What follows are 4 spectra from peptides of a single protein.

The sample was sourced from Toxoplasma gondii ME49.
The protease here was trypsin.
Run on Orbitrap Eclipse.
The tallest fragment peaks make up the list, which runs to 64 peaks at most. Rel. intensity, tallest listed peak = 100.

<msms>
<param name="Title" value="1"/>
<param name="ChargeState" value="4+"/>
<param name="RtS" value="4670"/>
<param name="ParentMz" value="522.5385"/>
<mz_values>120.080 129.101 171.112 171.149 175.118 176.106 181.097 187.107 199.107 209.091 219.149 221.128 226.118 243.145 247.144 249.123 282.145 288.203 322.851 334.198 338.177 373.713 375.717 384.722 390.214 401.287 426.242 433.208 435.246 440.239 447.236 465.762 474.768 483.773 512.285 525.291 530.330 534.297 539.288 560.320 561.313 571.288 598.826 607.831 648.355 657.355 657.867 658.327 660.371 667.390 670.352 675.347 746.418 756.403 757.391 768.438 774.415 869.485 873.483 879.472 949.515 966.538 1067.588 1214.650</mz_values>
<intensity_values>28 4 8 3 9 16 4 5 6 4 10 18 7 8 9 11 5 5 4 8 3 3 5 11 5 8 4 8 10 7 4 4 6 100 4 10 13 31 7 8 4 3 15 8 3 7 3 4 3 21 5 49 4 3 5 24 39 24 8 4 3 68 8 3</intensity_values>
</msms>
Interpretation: NKFGIDVVFTPTTHEIIR
Conf.: 99%
Other candidates: none in contention
Peak assignments: 120.080 Imm-F | 171.112 internal-GI | 175.118 y1 | 181.097 internal-TP-H2O | 199.107 internal-TP | 219.149 internal-VF-CO | 221.128 internal-FT-CO | 226.118 b2-NH3 | 243.145 b2 | 247.144 internal-VF | 249.123 internal-FT | 288.203 y2 | 322.851 y8^3 | 334.198 y5^2 | 338.177 b6^2 | 375.717 y6-H2O^2 | 384.722 y6^2 | 390.214 b3 | 401.287 y3 | 426.242 y7-H2O^2 | 433.208 internal-FGID | 435.246 y7^2 | 447.236 b4 | 474.768 y8-H2O^2 | 483.773 y8^2 | 525.291 y9-H2O^2 | 530.330 y4 | 534.297 y9^2 | 560.320 b5 | 598.826 y10-H2O^2 | 607.831 y10^2 | 648.355 y11-H2O^2 | 658.327 b6-NH3 | 667.390 y5 | 675.347 b6 | 746.418 a7 | 756.403 b7-H2O | 757.391 b7-NH3 | 768.438 y6 | 774.415 b7 | 869.485 y7 | 873.483 b8 | 949.515 y8-NH3 | 966.538 y8 | 1067.588 y9 | 1214.650 y10

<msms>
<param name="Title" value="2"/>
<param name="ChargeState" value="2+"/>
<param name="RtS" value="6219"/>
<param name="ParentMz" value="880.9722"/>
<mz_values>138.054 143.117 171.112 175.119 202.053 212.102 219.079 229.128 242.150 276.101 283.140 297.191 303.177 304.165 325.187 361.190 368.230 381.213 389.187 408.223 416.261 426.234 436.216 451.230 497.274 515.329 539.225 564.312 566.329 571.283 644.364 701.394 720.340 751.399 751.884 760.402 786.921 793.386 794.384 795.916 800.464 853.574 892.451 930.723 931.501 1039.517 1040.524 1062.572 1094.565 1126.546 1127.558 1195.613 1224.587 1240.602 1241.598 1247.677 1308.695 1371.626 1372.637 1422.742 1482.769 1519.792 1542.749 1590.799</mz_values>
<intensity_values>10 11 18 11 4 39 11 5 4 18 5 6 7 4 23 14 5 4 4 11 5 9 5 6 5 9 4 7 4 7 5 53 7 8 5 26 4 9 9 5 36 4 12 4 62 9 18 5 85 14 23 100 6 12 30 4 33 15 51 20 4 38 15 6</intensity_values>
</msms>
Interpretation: AVAPNLTYMVGEVIGAR
Conf.: 99%
Other candidates: none in contention
Peak assignments: 143.117 a2 | 171.112 b2 | 175.119 y1 | 212.102 internal-PN | 229.128 y2-NH3 | 242.150 b3 | 283.140 internal-APN | 303.177 y3 | 325.187 internal-PNL | 416.261 y4 | 426.234 internal-PNLT | 436.216 b5-NH3 | 515.329 y5 | 566.329 b6 | 701.394 y7 | 720.340 internal-PNLTYM | 751.399 y14-H2O^2 | 751.884 y14-NH3^2 | 760.402 y14^2 | 795.916 y15^2 | 800.464 y8 | 931.501 y9 | 1094.565 y10 | 1195.613 y11 | 1308.695 y12 | 1422.742 y13 | 1519.792 y14

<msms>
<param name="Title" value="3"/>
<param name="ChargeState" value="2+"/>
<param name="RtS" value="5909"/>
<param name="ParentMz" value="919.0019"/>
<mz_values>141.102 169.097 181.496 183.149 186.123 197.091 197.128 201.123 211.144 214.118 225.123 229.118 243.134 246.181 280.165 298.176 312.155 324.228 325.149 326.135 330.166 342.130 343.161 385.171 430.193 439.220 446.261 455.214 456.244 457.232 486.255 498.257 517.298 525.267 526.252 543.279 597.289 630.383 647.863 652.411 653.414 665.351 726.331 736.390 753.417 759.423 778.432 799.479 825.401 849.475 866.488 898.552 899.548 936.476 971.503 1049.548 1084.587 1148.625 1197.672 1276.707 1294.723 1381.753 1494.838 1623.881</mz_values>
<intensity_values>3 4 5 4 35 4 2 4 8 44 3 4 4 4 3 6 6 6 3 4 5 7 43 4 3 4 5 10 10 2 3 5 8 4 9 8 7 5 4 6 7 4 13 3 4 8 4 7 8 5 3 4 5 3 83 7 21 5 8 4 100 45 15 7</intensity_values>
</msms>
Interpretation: NVELSPLLPDEIAAEVK
Conf.: 99%
Other candidates: none in contention
Peak assignments: 183.149 internal-PL-CO | 186.123 a2 | 197.091 b2-NH3 | 201.123 internal-LS | 211.144 internal-PL | 214.118 b2 | 225.123 internal-EL-H2O | 229.118 internal-VE | 243.134 internal-EL | 246.181 y2 | 280.165 internal-LSP-H2O | 298.176 internal-LSP | 312.155 internal-ELS-H2O | 324.228 internal-PLL | 325.149 b3-H2O | 326.135 b3-NH3 | 330.166 internal-ELS | 342.130 internal-PDE | 343.161 b3 | 439.220 b4-NH3 | 446.261 y4 | 455.214 internal-LPDE | 456.244 b4 | 486.255 y9^2 | 517.298 y5 | 525.267 b5-H2O | 526.252 b5-NH3 | 543.279 b5 | 597.289 internal-PDEIAA | 630.383 y6 | 647.863 y12^2 | 665.351 internal-PLLPDE | 736.390 b7-NH3 | 753.417 b7 | 759.423 y7 | 849.475 b8-NH3 | 971.503 y9 | 1084.587 y10 | 1197.672 y11 | 1276.707 y12-H2O | 1294.723 y12 | 1381.753 y13 | 1494.838 y14 | 1623.881 y15

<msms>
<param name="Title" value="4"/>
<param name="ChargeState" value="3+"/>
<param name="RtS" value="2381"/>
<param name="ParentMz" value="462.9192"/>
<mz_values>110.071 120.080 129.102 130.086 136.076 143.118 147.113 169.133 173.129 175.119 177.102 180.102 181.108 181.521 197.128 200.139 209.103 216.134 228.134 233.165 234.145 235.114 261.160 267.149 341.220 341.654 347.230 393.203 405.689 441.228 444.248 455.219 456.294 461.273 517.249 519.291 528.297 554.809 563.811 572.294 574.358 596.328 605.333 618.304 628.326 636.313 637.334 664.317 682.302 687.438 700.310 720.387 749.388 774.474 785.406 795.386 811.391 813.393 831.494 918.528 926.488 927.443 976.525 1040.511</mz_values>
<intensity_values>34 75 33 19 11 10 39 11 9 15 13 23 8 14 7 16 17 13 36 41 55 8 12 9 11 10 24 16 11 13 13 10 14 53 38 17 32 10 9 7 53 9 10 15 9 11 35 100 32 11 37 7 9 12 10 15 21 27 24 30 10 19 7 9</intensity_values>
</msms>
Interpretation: LM[Oxidation]AHSGSLLNLSK
Conf.: 99%
Other candidates: none in contention
Peak assignments: 110.071 Imm-H | 129.102 y1-H2O | 130.086 y1-NH3 | 147.113 y1 | 181.108 internal-AH-CO | 197.128 b2-CH4SO | 200.139 internal-LN-CO | 209.103 internal-AH | 216.134 y2-H2O | 228.134 internal-LN | 234.145 y2 | 235.114 b4^2 | 341.220 internal-LLN | 341.654 b7-H2O^2 | 347.230 y3 | 444.248 y4-NH3 | 461.273 y4 | 519.291 y10-H2O^2 | 528.297 y10^2 | 554.809 y11-H2O^2 | 563.811 y11^2 | 574.358 y5 | 605.333 y12-CH4SO^2 | 628.326 y12-H2O^2 | 637.334 y12^2 | 682.302 b7-H2O | 687.438 y6 | 700.310 b7 | 774.474 y7 | 795.386 b8-H2O | 813.393 b8 | 831.494 y8 | 918.528 y9 | 976.525 b10-CH4SO | 1040.511 b10
Likely co-fragmented peptide: LFFGGNNR [z=2] - 175.119 y1 | 261.160 b2 | 517.249 y5 | 636.313 b6 | 664.317 y6 | 811.391 y7

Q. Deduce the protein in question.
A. Nucleolar protein 5, putative (TGME49_205510, S8F8S4).

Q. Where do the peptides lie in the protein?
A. NKFGIDVVFTPTTHEIIR (104-121), NVELSPLLPDEIAAEVK (223-239), AVAPNLTYMVGEVIGAR (285-301), LMAHSGSLLNLSK (302-314).

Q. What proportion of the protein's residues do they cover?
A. Sequence coverage is 13% (65 of 490 residues).